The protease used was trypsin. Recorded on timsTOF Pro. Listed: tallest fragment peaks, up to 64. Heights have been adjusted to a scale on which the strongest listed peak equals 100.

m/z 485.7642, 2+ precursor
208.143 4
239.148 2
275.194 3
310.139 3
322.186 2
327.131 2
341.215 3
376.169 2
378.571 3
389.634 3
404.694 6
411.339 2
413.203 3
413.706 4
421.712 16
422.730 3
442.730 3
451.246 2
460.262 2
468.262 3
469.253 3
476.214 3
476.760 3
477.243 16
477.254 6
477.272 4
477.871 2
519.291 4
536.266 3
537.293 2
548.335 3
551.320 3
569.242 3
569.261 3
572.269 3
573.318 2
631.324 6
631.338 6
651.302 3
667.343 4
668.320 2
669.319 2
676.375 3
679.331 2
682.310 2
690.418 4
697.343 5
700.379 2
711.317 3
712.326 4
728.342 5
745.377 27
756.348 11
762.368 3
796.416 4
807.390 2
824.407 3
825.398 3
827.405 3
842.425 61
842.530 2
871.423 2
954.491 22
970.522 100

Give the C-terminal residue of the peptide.
Arginine, written R.

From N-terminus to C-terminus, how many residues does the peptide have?
A total of 8 residues.

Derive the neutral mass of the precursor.
In daltons, 969.514, from (m/z − 1.00728) × 2.

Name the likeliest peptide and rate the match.
KPNNGWVR [99%]

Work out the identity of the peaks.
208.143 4 b2-H2O+
239.148 2 n/a
275.194 3 n/a
310.139 3 n/a
322.186 2 b3-H2O+
327.131 2 n/a
341.215 3 n/a
376.169 2 n/a
378.571 3 n/a
389.634 3 n/a
404.694 6 n/a
411.339 2 n/a
413.203 3 y7-NH3++
413.706 4 n/a
421.712 16 y7++
422.730 3 n/a
442.730 3 n/a
451.246 2 n/a
460.262 2 y3+
468.262 3 n/a
469.253 3 n/a
476.214 3 n/a
476.760 3 p-H2O++
477.243 16 n/a
477.254 6 p-NH3++
477.272 4 n/a
477.871 2 n/a
519.291 4 n/a
536.266 3 n/a
537.293 2 n/a
548.335 3 n/a
551.320 3 n/a
569.242 3 n/a
569.261 3 n/a
572.269 3 n/a
573.318 2 n/a
631.324 6 n/a
631.338 6 y5+
651.302 3 n/a
667.343 4 n/a
668.320 2 int(PNNGWV)
669.319 2 n/a
676.375 3 n/a
679.331 2 b6-H2O+
682.310 2 n/a
690.418 4 n/a
697.343 5 b6+
700.379 2 n/a
711.317 3 n/a
712.326 4 n/a
728.342 5 y6-NH3+
745.377 27 y6+
756.348 11 n/a
762.368 3 n/a
796.416 4 b7+
807.390 2 n/a
824.407 3 n/a
825.398 3 y7-NH3+
827.405 3 n/a
842.425 61 y7+
842.530 2 n/a
871.423 2 n/a
954.491 22 n/a
970.522 100 p+